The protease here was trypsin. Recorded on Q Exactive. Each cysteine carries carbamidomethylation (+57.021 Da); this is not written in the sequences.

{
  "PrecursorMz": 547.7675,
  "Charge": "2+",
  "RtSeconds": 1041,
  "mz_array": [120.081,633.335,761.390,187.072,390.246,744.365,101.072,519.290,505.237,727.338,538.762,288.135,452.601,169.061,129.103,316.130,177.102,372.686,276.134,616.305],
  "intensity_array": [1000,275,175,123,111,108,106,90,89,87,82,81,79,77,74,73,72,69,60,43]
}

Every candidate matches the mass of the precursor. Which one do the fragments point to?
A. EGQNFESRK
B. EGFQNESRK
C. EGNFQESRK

EGFQNESRK, option B. b and y ions with a match: 3 for A, 5 for B and 3 for C.

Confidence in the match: 0.99
Ion assignments: Q immonium (101.072), F immonium (120.081), y1-H2O (129.103), b2-H2O (169.061), b2 (187.072), internal-FQ (276.134), b3-H2O (316.130), y6-NH3^2 (372.686), y3 (390.246), y4 (519.290), p-H2O^2 (538.762), y5-NH3 (616.305), y5 (633.335), y6-NH3 (744.365), y6 (761.390)